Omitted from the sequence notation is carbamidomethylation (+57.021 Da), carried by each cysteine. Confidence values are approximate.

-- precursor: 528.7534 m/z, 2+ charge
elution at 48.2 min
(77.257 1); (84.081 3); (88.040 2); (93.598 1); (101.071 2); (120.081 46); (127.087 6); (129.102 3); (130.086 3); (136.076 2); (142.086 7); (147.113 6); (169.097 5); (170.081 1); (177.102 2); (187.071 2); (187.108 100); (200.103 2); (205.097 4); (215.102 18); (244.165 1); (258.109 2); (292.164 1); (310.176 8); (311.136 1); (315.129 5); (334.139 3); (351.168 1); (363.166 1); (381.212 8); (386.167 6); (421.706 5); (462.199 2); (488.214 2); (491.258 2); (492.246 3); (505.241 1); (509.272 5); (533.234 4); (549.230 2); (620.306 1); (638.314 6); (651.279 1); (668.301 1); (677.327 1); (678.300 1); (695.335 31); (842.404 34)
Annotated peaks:
imm(K-NH3) 84.081
a1 88.040
imm(Q) 101.071
imm(F) 120.081
y1-H2O 129.102
y1-NH3 130.086
imm(Y) 136.076
y1 147.113
FG-CO internal 177.102
GE internal 187.071
a2 187.108
QA internal 200.103
FG internal 205.097
b2 215.102
EQ internal 258.109
y2-H2O 292.164
y2 310.176
GEQ internal 315.129
FGE internal 334.139
QAY internal 363.166
y3 381.212
GEQA internal 386.167
y7(2+) 421.706
FGEQ internal 462.199
y4-H2O 491.258
y4-NH3 492.246
y4 509.272
y5-H2O 620.306
y5 638.314
y6-H2O 677.327
y6 695.335
y7 842.404
Possible sequences:
- DVFGEQAYK, 99%
Mods: none
Formula: C48H69N11O16
Mass error: -0.1 ppm
Organism: Segatella baroniae
Measured neutral mass: 1055.492 Da
Order not shown by the fragments: D1-V2

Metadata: Sampled organism(s): Segatella baroniae B14. Sample conditions: strain: B14; material: cells; medium: M2-B. Digested with trypsin. Tandem mass spectra were obtained on Q Exactive HF by means of HCD fragmentation.